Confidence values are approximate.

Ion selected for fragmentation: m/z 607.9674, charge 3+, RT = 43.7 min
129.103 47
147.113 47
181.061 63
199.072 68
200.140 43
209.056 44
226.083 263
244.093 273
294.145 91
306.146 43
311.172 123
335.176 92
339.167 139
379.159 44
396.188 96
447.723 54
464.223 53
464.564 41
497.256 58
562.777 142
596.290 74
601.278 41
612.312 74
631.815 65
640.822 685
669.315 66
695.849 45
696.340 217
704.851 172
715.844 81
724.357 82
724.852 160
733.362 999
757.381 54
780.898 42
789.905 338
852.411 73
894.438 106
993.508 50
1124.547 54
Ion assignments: y1+ +K at 147.113 | y3+ +GM at 335.176 | y4+ +E at 464.223 | y5+ +H at 601.278 | y6+ +R at 757.381 | y7+ +H at 894.438 | y7++ at 447.723 | y8+ +V at 993.508 | y8++ at 497.256 | y9+ +M at 1124.547 | y9++ at 562.777 | y10++ +V at 612.312 | y11++ +G at 640.822 | y12++ +Q at 704.851 | y13++ +G at 733.362 | y14++ +L at 789.905 | b2+ +EN at 244.093 | y1-H2O+ at 129.103 | y11-H2O++ at 631.815 | y12-H2O++ at 695.849 | y12-NH3++ at 696.340 | y13-H2O++ at 724.357 | y13-NH3++ at 724.852 | y14-H2O++ at 780.898 | b2-H2O+ at 226.083 | b3-H2O+ at 339.167 | b4-H2O+ at 396.188
Interpretation: ENLGQGVMVHRHEGMK 99%
Monoisotopic mass: 1820.8774 Da
Mass error: +1.6 ppm
Backbone bonds with an ion: 13 of 15
Protein match: Epoxide hydrolase 1 (Ephx1, Q9D379)
Organism: Mus musculus
Observed mass: 1820.880 Da

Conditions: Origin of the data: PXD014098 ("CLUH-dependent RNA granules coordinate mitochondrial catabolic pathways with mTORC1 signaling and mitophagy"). Sample source (organism): Mus musculus. Recorded for this sample: material: primary hepatocytes; genotype: liver-specific Cluh knockout. The peptides come from proteins digested with trypsin. Instrument: Q Exactive; fragmentation: HCD.